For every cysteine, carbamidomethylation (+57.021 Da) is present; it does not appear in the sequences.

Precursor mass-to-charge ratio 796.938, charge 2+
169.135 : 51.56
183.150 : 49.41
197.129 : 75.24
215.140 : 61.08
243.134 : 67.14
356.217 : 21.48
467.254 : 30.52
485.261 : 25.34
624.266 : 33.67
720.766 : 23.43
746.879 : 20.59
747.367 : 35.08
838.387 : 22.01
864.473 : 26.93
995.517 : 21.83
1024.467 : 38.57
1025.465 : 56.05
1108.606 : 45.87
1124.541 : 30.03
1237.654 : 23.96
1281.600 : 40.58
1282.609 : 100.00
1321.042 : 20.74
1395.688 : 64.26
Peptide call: EIIEIMFQESLLK
Probability: 90%
Chemical formula: C73H121N15O22S
Theoretical neutral mass: 1591.8531 Da
Cleavages seen: 5 of 12
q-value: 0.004
Observed mass: 1591.861 Da
Residues the ladder does not order: E1-I2, F7-K13
Annotation:
169.135 : 51.56 <?>
183.150 : 49.41 <?>
197.129 : 75.24 <?>
215.140 : 61.08 <a2>
243.134 : 67.14 <b2>
356.217 : 21.48 <b3>
467.254 : 30.52 <b4-H2O>
485.261 : 25.34 <b4>
624.266 : 33.67 <?>
720.766 : 23.43 <?>
746.879 : 20.59 <?>
747.367 : 35.08 <?>
838.387 : 22.01 <?>
864.473 : 26.93 <y7>
995.517 : 21.83 <y8>
1024.467 : 38.57 <?>
1025.465 : 56.05 <?>
1108.606 : 45.87 <y9>
1124.541 : 30.03 <?>
1237.654 : 23.96 <y10>
1281.600 : 40.58 <?>
1282.609 : 100.00 <?>
1321.042 : 20.74 <?>
1395.688 : 64.26 <?>

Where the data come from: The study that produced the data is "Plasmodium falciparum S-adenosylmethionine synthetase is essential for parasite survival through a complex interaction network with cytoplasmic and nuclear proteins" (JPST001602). Experimental condition: organism: Plasmodium falciparum; strain: NF54; extract: streptavidin pull-down of biotinylated proteins; method: nanoLC-MS/MS Orbitrap Exploris 480 DDA positive mode. Peptides were generated by digestion with trypsin. Spectra were acquired by HCD fragmentation.